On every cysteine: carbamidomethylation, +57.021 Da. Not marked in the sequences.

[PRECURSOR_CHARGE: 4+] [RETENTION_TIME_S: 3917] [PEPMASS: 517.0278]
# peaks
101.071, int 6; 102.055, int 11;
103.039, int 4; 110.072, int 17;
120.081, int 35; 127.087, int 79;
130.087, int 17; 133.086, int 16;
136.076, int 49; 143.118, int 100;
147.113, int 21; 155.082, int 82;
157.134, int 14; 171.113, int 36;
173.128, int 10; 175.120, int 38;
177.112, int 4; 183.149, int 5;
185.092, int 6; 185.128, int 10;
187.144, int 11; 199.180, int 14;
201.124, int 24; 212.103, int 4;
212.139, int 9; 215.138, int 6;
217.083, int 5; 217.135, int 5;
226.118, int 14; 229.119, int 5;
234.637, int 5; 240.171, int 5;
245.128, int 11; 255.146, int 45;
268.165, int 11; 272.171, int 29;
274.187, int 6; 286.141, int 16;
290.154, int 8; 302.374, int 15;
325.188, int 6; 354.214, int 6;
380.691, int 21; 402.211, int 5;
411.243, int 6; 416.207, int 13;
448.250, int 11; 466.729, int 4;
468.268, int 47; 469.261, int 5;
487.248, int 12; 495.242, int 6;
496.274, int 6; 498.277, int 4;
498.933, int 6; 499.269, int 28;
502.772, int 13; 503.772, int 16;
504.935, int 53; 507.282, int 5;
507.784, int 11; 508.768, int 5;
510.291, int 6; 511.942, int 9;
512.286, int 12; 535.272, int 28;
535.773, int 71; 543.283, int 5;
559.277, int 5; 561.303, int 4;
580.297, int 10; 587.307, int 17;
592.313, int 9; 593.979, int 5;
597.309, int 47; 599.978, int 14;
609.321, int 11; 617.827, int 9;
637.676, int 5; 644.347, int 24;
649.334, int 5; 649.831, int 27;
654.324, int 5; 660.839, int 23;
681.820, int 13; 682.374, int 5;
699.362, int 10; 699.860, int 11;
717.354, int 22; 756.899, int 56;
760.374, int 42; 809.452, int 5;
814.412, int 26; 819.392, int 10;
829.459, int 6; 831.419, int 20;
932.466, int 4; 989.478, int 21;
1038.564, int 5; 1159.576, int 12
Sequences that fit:
1. GPLGIDPQKGIGTAYEGHVR 99%
Formula: C91H145N27O28; Share of listed intensity explained: 59%; Bonds covered: 17 of 19; Protein's organism: Homo sapiens
Annotation:
mz,ion
175.120,y1
274.187,y2
411.243,y3
468.268,y4
234.637,y4^2
597.309,y5
760.374,y6
380.691,y6^2
831.419,y7
416.207,y7^2
932.466,y8
466.729,y8^2
989.478,y9
495.242,y9^2
1159.576,y11
580.297,y11^2
644.347,y12^2
756.899,y14^2
504.935,y14^3
814.412,y15^2
543.283,y15^3
599.978,y17^3
637.676,y18^3
502.772,y19^4
155.082,b2
268.165,b3
325.188,b4
290.154,y5-H2O^2
699.362,y13-H2O^2
699.860,y13-NH3^2
609.321,b13-NH3^2
127.087,a2
240.171,a3
143.118,internal LG-CO
171.113,internal LG
201.124,internal ID-CO
226.118,internal PQ
229.119,internal ID
286.141,internal GID
354.214,internal PQK
496.274,internal PLGID
101.071,immonium Q
102.055,immonium E
110.072,immonium H
136.076,immonium Y

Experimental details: Derived from Homo sapiens. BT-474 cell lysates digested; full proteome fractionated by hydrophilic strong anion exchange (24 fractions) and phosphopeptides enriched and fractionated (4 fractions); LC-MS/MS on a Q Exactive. Experimental condition: material: cultured breast cancer cells. The enzyme used for digestion was trypsin. The method of fragmentation was HCD.